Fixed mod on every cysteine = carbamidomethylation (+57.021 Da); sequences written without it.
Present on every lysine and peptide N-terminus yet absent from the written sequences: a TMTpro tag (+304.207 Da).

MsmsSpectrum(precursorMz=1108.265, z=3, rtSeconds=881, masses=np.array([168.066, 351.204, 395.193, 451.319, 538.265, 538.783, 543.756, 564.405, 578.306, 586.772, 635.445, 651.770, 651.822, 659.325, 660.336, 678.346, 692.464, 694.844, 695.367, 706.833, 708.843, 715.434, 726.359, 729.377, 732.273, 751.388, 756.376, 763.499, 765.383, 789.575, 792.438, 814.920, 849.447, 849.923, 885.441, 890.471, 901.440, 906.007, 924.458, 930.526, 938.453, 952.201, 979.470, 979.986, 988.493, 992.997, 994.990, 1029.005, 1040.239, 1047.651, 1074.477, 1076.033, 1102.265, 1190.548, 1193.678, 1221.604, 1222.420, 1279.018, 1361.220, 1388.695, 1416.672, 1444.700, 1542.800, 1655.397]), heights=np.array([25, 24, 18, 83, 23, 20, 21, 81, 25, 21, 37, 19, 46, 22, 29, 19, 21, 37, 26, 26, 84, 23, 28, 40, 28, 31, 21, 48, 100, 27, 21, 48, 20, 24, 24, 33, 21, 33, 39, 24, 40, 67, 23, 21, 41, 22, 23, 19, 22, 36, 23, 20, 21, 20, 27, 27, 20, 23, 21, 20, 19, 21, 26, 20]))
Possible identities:
- QFDQDHNINLVSMEVTVNAVAGALK with an M+1 precursor (99%)
Modifications: only the fixed ones | Chemical formula: C133[13C]14H239N35[15N]4O45S | Theoretical neutral mass: 3320.7684 Da | Explained intensity: 45% | Backbone bonds with an ion: 13 of 24 | Protein match: Rho GTPase-activating protein 5 (ARHGAP5, Q13017) | Taxon: Homo sapiens | Stretches of unproven order: Q1-D3, Q4-D5, N7-I8, S12-V17, N18-V20
Fragment ions: {"451.319": "y1", "564.405": "y2", "635.445": "y3", "692.464": "y4", "763.499": "y5", "1047.651": "y8", "695.367": "b3", "938.453": "b5", "538.265": "b6 2+", "651.822": "b8 2+", "1416.672": "b9", "708.843": "b9 2+", "765.383": "b10 2+", "814.920": "b11 2+", "678.346": "b3-NH3", "586.772": "b7-NH3 2+", "756.376": "b10-H2O 2+", "849.923": "b12-NH3 2+", "979.470": "b14-H2O 2+", "1029.005": "b15-H2O 2+", "1221.604": "b19-H2O 2+", "1388.695": "a9", "1102.265": "precursor-NH3 3+"}

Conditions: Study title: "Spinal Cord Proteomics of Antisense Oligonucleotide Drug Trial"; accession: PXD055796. The analysed material came from Homo sapiens. Experimental condition: run type: fraction series; material: spinal cord tissue; extract: high-pH reversed-phase peptide fraction; fraction: 06. The proteins had been digested by trypsin. Instrument = Orbitrap Astral; fragmentation = HCD.